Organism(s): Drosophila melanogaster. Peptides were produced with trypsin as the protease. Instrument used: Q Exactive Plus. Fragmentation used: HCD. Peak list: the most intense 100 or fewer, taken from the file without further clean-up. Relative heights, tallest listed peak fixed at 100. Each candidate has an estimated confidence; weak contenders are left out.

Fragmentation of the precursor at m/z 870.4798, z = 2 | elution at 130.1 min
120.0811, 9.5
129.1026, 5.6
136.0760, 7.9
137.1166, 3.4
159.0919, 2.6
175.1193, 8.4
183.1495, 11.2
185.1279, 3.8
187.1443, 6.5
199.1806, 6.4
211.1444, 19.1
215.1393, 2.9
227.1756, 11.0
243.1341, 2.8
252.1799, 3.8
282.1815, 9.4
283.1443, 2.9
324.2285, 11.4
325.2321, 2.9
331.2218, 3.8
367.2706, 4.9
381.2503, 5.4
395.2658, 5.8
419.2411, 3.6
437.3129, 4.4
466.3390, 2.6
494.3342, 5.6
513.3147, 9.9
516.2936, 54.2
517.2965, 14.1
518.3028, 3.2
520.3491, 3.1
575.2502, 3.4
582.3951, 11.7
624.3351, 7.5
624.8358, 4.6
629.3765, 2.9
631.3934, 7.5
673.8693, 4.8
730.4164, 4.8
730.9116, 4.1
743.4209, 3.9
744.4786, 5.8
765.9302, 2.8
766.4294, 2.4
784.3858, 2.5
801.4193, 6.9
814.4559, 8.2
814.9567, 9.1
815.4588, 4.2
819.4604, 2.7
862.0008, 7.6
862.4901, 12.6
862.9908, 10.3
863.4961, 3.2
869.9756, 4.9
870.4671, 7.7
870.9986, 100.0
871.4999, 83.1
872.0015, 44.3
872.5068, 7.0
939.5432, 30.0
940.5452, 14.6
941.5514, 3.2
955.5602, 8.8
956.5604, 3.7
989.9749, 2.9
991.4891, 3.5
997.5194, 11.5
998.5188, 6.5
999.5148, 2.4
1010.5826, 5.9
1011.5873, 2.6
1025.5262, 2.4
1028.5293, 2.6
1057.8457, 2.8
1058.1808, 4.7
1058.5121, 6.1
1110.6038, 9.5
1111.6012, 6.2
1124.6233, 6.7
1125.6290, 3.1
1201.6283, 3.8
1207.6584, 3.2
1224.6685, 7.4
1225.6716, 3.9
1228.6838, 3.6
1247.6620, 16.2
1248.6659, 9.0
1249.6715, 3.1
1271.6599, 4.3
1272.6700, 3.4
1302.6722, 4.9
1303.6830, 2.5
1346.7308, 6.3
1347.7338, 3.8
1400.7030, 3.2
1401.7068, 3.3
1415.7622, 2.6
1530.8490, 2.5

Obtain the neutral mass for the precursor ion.
By the relation M = (m/z − 1.00728) × 2, M is 1738.945 Da.

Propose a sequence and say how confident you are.
ILLEM[Oxidation]NAPVNIPPFR [99%]

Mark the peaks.
120.0811 = immonium F, 175.1193 = y1+, 199.1806 = a2+, 227.1756 = b2+, 419.2411 = y3+, 516.2936 = y4+, 517.2965 = y4+ 13C, 518.3028 = y4+ 13C2, 629.3765 = y5+, 743.4209 = y6+, 784.3858 = b7-NH3+, 801.4193 = b7+, 939.5432 = y8+, 940.5452 = y8+ 13C, 941.5514 = y8+ 13C2, 1010.5826 = y9+, 1011.5873 = y9+ 13C, 1124.6233 = y10+, 1125.6290 = y10+ 13C, 1207.6584 = y11-CH4SO+, 1224.6685 = b11+, 1225.6716 = b11+ 13C, 1271.6599 = y11+, 1272.6700 = y11+ 13C, 1400.7030 = y12+, 1401.7068 = y12+ 13C

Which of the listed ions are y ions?
y1, y3, y4, y5, y6, y8, y9, y10, y11 and y12.

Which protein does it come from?
Molybdenum cofactor synthesis protein cinnamon (cin, P39205), residues 221 to 235.

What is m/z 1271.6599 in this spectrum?
It is y11+ at m/z 1271.6599: the last 11 residues (MNAPVNIPPFR), charge 1+.

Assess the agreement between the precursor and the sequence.
By calculation the m/z is 870.4793, which means an error of +0.6 ppm.